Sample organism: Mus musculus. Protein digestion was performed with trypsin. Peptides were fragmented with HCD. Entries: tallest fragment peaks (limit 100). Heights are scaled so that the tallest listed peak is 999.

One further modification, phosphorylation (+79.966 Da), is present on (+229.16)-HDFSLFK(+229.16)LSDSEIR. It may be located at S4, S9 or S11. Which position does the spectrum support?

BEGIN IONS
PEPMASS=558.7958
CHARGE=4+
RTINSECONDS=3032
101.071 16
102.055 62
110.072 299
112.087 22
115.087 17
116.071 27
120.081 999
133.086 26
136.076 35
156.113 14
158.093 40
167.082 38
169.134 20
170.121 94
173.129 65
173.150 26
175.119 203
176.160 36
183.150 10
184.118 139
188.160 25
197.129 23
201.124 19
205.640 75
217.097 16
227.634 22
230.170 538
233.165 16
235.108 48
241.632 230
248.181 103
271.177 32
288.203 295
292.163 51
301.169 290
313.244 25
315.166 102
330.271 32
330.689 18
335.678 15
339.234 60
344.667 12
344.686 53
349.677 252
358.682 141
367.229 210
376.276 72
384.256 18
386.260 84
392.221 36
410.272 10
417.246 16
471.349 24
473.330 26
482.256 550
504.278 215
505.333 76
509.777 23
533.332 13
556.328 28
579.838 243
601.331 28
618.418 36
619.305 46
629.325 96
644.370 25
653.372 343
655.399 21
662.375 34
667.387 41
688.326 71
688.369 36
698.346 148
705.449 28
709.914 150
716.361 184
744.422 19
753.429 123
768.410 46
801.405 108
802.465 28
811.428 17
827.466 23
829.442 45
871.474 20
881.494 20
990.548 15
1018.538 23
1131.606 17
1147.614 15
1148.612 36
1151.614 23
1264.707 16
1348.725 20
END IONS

The modification sits at S9, so the peptide is (+229.16)-HDFSLFK(+229.16)LS(+79.97)DSEIR. The ion evidence from y4 at 504.278 and y5 at 619.305 matches a modified S9 and not a modification on S11. ion(s): b4^2+ at 358.682, b4 at 716.361 and b5 at 829.442 | fits: S9 | does not fit: S4.

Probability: 0.99
Assigned peaks: 120.08 (Imm-F) | 482.26 (b2) | 230.17 (intact tag) | 653.37 (y9-H3PO4^2+) | 110.07 (Imm-H) | 288.20 (y2) | 349.68 (b4-H2O^2+) | 579.84 (y8-H3PO4^2+) | 241.63 (b2^2+) | 504.28 (y4) | 367.23 (b1) | 175.12 (y1) | 716.36 (b4) | 709.91 (y10-H3PO4^2+) | 698.35 (b4-H2O) | 358.68 (b4^2+) | 184.12 (b1^2+) | 753.43 (y11-H3PO4^2+) | 801.41 (y7-H3PO4) | 315.17 (b3^2+) | 629.33 (b3) | 505.33 (internal FK(+229.16)) | 688.33 (y6-H3PO4) | 173.13 (internal SL-CO) | 102.06 (Imm-E) | 339.23 (a1) | 235.11 (internal FS) | 619.31 (y5) | 829.44 (b5) | 667.39 (b7^2+) | 158.09 (y1-NH3) | 618.42 (internal LFK(+229.16)) | 271.18 (y2-NH3) | 601.33 (a3) | 705.45 (internal SLFK(+229.16)) | 471.35 (internal K(+229.16)L) | 112.09 (Imm-R-NH3) | 201.12 (internal SL) | 811.43 (b5-H2O) | 417.25 (y3) | 217.10 (internal FS-H2O) | 344.67 (y6-H3PO4^2+)